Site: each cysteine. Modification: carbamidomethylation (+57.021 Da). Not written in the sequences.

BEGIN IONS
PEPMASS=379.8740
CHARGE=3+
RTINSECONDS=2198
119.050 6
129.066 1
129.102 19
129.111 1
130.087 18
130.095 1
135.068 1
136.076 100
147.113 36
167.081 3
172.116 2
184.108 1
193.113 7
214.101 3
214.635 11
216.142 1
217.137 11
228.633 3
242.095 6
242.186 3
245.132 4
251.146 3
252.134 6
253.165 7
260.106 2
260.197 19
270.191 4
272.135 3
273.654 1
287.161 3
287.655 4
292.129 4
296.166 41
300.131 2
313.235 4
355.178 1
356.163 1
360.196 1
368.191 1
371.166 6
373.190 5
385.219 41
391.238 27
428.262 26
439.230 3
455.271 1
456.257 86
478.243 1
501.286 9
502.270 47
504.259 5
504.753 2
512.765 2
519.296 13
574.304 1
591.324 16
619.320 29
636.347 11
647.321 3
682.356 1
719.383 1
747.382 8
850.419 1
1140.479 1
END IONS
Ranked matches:
#1 IRDAYQMLK [near certain, 99%]
PTMs: none
Elemental formula: C50H84N14O14S
Source protein: ADP-ribosylation factor-binding protein GGA2 (GGA2, Q9UJY4)
Taxon: Homo sapiens
Precursor neutral mass: 1136.600 Da
Stretches of unproven order: none
Peaks accounted for: y1-H2O = 129.10, y1-NH3 = 130.09, Y immonium = 136.08, y1 = 147.11, b3-H2O^2+ = 184.11, b3^2+ = 193.11, int(ML-CO) = 217.14, b4^2+ = 228.63, y2-H2O = 242.19, int(ML) = 245.13, b2-NH3 = 253.17, int(QM) = 260.11, y2 = 260.20, b2 = 270.19, int(RD) = 272.14, int(YQ) = 292.13, b3-NH3 = 368.19, int(QML) = 373.19, b3 = 385.22, y3 = 391.24, a4 = 428.26, b4-NH3 = 439.23, b4 = 456.26, y4-H2O = 501.29, y4-NH3 = 502.27, y8^2+ = 512.77, y4 = 519.30, a5 = 591.32, b5 = 619.32, y5 = 682.36, a6 = 719.38, b6 = 747.38, y7-H2O = 850.42

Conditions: Species sampled: Homo sapiens. Protein digestion was performed with trypsin. For these spectra the fragmentation method was HCD.